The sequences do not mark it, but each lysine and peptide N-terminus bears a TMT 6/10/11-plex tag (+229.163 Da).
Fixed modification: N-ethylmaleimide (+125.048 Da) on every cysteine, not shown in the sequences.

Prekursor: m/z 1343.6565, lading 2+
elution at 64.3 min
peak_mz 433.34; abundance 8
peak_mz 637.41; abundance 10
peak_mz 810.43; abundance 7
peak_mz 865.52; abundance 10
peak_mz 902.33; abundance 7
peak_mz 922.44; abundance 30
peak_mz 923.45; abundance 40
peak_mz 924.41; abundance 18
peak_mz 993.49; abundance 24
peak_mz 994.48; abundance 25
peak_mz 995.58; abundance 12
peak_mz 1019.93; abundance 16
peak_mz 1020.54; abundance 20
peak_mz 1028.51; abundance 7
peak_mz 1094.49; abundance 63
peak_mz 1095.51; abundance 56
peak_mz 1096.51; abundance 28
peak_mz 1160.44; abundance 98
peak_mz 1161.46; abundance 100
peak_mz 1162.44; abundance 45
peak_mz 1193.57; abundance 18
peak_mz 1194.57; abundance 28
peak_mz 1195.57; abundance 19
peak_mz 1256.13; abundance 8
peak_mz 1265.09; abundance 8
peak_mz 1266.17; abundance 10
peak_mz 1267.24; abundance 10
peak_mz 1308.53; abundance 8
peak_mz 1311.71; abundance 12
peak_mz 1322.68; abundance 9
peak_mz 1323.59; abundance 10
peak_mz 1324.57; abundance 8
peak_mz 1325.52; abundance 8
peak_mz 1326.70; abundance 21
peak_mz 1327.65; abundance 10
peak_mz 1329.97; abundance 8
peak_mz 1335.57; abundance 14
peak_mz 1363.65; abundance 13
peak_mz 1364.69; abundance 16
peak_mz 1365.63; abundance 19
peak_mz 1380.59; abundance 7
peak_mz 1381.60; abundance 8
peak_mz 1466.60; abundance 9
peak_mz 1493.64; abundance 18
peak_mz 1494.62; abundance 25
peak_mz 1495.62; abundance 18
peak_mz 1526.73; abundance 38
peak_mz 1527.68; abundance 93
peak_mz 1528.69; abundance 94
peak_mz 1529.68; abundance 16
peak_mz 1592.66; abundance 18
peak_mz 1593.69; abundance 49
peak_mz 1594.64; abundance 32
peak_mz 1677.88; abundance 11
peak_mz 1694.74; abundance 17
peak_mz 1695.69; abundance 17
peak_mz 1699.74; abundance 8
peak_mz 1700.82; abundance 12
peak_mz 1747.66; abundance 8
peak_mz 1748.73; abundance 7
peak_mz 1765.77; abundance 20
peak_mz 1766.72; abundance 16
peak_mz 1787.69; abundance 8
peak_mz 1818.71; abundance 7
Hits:
- AGGGGGGGGGSSGDYGLVTAGCGFGK (very likely, 90%)
Mods: only the fixed ones
Molecular formula: C108[13C]8H178N30[15N]2O39S
Calculated monoisotopic mass: 2685.2859 Da
Bonds covered: 10 of 25
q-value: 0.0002
Protein: Protein phosphatase PTC7 homolog (Pptc7, Q6NVE9)
Position in protein: 26-51
Neutral mass: 2685.298 Da
Order not fixed by the main ion series: A1-D14, G23-F24, G25-K26
Peak labels: y2 at 433.34, y4 at 637.41, y5 at 865.52, y6 at 922.44, y7 at 993.49, b13-NH3 at 1028.51, y8 at 1094.49, b14 at 1160.44, y9 at 1193.57, b15 at 1323.59, b15 iso1 at 1324.57, p-NH3++ at 1335.57, y11 at 1363.65, b16 at 1380.59, b17 at 1493.64, y12 at 1526.73, b18 at 1592.66

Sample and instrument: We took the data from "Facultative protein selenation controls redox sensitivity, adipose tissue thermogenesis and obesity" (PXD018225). This one is from Mus musculus. The proteins were cleaved with trypsin. Fragmentation was carried out by CID, with LTQ Orbitrap Velos as the instrument. Expect fragment mass errors of up to 0.5 m/z.